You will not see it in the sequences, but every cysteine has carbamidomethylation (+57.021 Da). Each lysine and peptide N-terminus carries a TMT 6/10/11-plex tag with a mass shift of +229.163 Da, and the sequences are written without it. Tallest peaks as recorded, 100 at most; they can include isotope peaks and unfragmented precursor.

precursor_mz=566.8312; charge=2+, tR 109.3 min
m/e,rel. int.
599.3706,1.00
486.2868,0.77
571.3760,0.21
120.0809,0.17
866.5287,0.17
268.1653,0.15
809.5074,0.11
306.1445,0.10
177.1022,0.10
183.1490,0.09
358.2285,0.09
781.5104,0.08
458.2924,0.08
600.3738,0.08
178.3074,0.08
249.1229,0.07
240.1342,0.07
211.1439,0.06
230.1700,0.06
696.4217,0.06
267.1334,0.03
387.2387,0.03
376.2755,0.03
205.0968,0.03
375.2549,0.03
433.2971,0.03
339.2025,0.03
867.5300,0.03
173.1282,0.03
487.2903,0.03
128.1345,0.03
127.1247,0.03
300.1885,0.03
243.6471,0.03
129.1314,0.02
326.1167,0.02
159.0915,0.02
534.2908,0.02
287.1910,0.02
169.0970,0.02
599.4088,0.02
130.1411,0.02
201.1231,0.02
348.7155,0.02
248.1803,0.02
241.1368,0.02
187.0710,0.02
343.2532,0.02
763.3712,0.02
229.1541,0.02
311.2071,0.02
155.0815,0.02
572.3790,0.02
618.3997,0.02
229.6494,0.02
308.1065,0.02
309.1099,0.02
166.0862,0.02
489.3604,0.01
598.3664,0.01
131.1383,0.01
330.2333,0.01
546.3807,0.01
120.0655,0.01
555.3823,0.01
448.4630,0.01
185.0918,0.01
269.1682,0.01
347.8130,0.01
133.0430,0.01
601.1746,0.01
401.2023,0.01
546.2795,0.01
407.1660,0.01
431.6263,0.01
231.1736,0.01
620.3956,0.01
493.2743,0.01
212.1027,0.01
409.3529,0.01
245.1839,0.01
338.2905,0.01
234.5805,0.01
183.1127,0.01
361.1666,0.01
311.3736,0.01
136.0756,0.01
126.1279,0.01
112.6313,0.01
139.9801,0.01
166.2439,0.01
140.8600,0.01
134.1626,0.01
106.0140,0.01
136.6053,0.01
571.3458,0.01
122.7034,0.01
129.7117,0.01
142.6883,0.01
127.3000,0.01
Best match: GAQLPLGFT - secure, 99%
Modifications: only the fixed ones
Chemical formula: C50[13C]4H86N11[15N]O14
Precursor mass error: -1.1 ppm
Explained intensity: 78%
Backbone bonds with an ion: 8 of 8
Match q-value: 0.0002
Cleavage: one end was not made by the enzyme
Identified fragments: 120.07: y1; 120.08: imm F; 126.13: reporter; 127.12: reporter; 128.13: reporter; 129.13: reporter; 130.14: reporter; 131.14: reporter; 177.10: internal GF-28; 183.15: internal LP-28; 205.10: internal GF; 211.14: internal LP; 230.17: cleaved tag; 231.17: cleaved tag isotope; 249.12: y2-18; 267.13: y2; 268.17: internal PLG; 269.17: internal PLG isotope; 287.19: b1; 306.14: y3-18; 330.23: a2; 339.20: internal QLP; 358.23: b2; 458.29: a3; 486.29: b3; 487.29: b3 isotope; 534.29: y5; 571.38: a4; 572.38: a4 isotope; 599.37: b4; 600.37: b4 isotope; 696.42: b5; 781.51: a6; 809.51: b6; 866.53: b7; 867.53: b7 isotope

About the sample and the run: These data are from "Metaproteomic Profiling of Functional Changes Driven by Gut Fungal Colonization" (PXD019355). The analysed material came from Mus musculus. Jejunal tissue lysed by bead-beating, trypsin digested, TMT 6-plex labelled, C18 nanoLC 120 min gradient, Orbitrap Fusion Lumos with MS2 and MS3 (SPS) acquisition. Conditions of this sample: material: jejunal tissue. Protease used: trypsin. The peptide ions were fragmented by HCD; the mass spectrometer was Orbitrap Fusion Lumos.